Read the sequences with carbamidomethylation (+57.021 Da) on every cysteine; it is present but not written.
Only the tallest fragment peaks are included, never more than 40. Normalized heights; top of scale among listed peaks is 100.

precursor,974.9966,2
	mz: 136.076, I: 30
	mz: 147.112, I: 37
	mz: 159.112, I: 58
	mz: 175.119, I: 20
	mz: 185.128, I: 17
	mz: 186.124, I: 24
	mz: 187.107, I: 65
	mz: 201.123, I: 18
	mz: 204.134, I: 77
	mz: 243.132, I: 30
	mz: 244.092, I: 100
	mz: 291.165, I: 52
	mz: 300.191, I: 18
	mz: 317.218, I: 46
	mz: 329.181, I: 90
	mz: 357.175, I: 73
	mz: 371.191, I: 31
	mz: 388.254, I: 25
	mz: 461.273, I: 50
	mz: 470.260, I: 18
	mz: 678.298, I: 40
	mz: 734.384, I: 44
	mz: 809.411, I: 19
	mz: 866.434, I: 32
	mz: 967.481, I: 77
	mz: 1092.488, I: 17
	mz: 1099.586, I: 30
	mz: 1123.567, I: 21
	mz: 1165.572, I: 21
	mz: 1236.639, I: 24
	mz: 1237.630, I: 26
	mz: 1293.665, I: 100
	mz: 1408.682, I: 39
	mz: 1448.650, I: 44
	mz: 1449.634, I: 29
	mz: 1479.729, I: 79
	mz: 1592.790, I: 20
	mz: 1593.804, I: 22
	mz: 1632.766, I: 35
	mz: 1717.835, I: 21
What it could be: {"AGDIIADGPSTELGELALGK + a sodium ion in place of a proton (+21.982 Da) (site open)": "fairly confident"}
Fragment ions: y1 = 147.112 | y2 = 204.134 | y3 = 317.218 | y4 = 388.254 | y12 = 1236.639 | y13 = 1293.665 | y14 = 1408.682 | y15 = 1479.729 | b3 = 244.092 | b4 = 357.175 | b5 = 470.260 | b15 = 1448.650 | b17 = 1632.766 | y2-H2O = 186.124 | y2-NH3 = 187.107 | y3-NH3 = 300.191 | a4 = 329.181 | internal IA = 185.128 | internal EL = 243.132

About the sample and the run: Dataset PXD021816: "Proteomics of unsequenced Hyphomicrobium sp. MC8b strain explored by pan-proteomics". The sample is from Hyphomicrobium sp. MC8b. Recorded for this sample: strain: MC8b; material: cells; medium: mineral minimal medium; time: exponential phase; genome: PRJEB40967. Protease used: trypsin. The instrument was Q Exactive HF.